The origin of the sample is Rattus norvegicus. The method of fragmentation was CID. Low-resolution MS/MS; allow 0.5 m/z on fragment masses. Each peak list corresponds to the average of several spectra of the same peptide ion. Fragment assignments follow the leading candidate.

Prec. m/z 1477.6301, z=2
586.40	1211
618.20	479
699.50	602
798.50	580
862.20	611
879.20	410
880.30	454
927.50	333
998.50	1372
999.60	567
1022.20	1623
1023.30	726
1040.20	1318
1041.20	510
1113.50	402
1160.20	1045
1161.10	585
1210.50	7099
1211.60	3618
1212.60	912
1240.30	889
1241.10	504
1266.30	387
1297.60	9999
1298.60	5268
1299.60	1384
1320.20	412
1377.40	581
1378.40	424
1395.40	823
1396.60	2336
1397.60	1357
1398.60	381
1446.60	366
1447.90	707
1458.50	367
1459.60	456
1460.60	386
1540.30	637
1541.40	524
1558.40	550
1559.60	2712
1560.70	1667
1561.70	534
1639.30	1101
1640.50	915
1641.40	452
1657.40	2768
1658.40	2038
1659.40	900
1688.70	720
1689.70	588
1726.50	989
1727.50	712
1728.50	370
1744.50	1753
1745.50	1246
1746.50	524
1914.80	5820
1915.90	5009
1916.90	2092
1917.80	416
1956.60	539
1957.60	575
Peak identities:
* 586.40 = y_6
* 798.50 = y_8 +VI
* 927.50 = y_9 +E
* 998.50 = y_10 +A
* 1113.50 = y_11 +D
* 1210.50 = y_12 +P
* 1297.60 = y_13 +S
* 1396.60 = y_14 +V
* 1559.60 = y_15 +Y
* 1688.70 = y_16 +E
* 1914.80 = y_18 +PE
* 1160.20 = y_21++ +PFC[Carbamidomethyl]
* 1240.30 = y_22++ +C[Carbamidomethyl]
* 1320.20 = y_23++ +C[Carbamidomethyl]
* 880.30 = b_7
* 1040.20 = b_8 +C[Carbamidomethyl]
* 1266.30 = b_10 +PE
* 1395.40 = b_11 +E
* 1558.40 = b_12 +Y
* 1657.40 = b_13 +V
* 1744.50 = b_14 +S
* 1956.60 = b_16 +PD
* 862.20 = b_7-H2O
* 1022.20 = b_8-H2O
* 1377.40 = b_11-H2O
* 1540.30 = b_12-H2O
* 1726.50 = b_14-H2O
* 999.60 = y_10 13C
* 1023.30 = b_8-H2O 13C
* 1041.20 = b_8 13C
* 1211.60 = y_12 13C
* 1298.60 = y_13 13C
* 1378.40 = b_11-H2O 13C
* 1397.60 = y_14 13C
* 1560.70 = y_15 13C
* 1658.40 = b_13 13C
* 1689.70 = y_16 13C
* 1745.50 = b_14 13C
* 1915.90 = y_18 13C
* 1957.60 = b_16 13C
Proposed peptides: {"EGEC[Carbamidomethyl]C[Carbamidomethyl]PFC[Carbamidomethyl]PEEYVSPDAEVIGVEGPK": "near certain"}
PTMs: carbamidomethylation on C4, carbamidomethylation on C5 and carbamidomethylation on C8 | Formula: C126H188N30O46S3 | Monoisotopic mass: 2953.2456 Da | Share of listed intensity explained: 82% | Organism: Rattus norvegicus